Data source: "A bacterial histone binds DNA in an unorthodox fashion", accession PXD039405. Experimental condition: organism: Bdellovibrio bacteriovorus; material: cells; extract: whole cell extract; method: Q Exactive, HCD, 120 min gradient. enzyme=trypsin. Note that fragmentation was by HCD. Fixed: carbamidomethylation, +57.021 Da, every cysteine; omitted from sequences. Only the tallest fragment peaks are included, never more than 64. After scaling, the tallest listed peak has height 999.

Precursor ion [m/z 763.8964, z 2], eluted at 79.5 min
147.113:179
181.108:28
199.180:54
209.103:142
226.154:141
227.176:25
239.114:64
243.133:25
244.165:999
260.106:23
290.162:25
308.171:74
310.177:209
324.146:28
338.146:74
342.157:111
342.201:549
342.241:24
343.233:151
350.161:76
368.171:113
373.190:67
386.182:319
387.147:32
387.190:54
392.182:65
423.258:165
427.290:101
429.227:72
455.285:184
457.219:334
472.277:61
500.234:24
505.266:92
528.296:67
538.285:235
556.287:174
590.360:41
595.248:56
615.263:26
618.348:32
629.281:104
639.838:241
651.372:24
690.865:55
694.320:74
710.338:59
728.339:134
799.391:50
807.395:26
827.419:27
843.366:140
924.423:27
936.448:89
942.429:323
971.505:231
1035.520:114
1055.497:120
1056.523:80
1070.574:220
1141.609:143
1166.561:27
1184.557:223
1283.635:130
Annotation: 147.113 y1 | 181.108 int HA-CO | 209.103 int HA | 226.154 y2-H2O | 239.114 int TH | 243.133 int IE | 244.165 y2 | 308.171 int HAV | 342.201 int VIE | 343.233 y3 | 368.171 b3-H2O | 386.182 b3 | 429.227 a4 | 457.219 b4 | 472.277 y4 | 528.296 a5 | 556.287 b5 | 639.838 y12++ | 728.339 b7 | 843.366 b8 | 924.423 b9-H2O | 942.429 b9 | 971.505 y9 | 1070.574 y10 | 1141.609 y11 | 1184.557 b11 | 1283.635 b12
Proposed sequence: FTHAVGDDVIEVPK [confident]
Mods: none; Precursor error: +0.4 ppm; Intensity explained: 66%; Bond coverage: 11 of 13; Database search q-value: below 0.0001; From protein: NADH-quinone oxidoreductase subunit C/D (nuoC, Q6MIR5); Protein's organism: Bdellovibrio bacteriovorus